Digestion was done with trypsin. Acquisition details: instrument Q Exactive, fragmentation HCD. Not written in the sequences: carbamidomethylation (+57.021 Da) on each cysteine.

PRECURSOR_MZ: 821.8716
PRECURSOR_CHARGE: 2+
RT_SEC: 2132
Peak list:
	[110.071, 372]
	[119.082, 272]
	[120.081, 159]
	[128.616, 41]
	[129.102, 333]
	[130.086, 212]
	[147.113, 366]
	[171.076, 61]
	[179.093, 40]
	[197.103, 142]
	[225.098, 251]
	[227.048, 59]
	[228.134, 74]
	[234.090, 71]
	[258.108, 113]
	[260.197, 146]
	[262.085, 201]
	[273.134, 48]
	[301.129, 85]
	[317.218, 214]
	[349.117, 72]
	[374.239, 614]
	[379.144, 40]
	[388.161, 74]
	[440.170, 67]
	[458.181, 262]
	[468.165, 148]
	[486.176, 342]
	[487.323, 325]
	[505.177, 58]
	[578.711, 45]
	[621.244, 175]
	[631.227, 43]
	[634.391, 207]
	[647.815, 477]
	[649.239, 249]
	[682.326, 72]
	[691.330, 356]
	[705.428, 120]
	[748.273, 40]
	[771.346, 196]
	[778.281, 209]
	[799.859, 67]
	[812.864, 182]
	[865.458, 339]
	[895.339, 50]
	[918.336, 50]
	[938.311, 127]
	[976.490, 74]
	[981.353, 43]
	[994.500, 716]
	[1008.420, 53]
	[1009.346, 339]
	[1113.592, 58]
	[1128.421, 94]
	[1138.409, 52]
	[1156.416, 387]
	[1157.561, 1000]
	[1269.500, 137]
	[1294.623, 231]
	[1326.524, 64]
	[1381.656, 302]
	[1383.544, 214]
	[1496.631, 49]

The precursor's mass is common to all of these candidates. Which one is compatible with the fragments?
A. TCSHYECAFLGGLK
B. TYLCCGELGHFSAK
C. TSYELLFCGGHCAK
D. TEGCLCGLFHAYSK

(A)
Looking at matched b and y ions, we get 29 for A, 3 for B, 3 for C and 5 for D.

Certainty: 99%
Fragment ions:
110.071 → Imm-H
120.081 → Imm-F
129.102 → y1-H2O
130.086 → y1-NH3
147.113 → y1
197.103 → SH-CO internal
225.098 → SH internal
228.134 → LGG internal
234.090 → a2
260.197 → y2
262.085 → b2
273.134 → HY-CO internal
301.129 → HY internal
317.218 → y3
349.117 → b3
374.239 → y4
379.144 → CAF internal
388.161 → SHY internal
458.181 → a4
468.165 → b4-H2O
486.176 → b4
487.323 → y5
505.177 → b8²⁺
578.711 → b9²⁺
621.244 → a5
631.227 → b5-H2O
634.391 → y6
647.815 → y11²⁺
649.239 → b5
682.326 → y12-H2O²⁺
691.330 → y12²⁺
705.428 → y7
771.346 → y13²⁺
778.281 → b6
812.864 → precursor-H2O²⁺
865.458 → y8
938.311 → b7
976.490 → y9-H2O
981.353 → a8
994.500 → y9
1009.346 → b8
1128.421 → a9
1138.409 → b9-H2O
1156.416 → b9
1157.561 → y10
1269.500 → b10
1294.623 → y11
1326.524 → b11
1381.656 → y12
1383.544 → b12
1496.631 → b13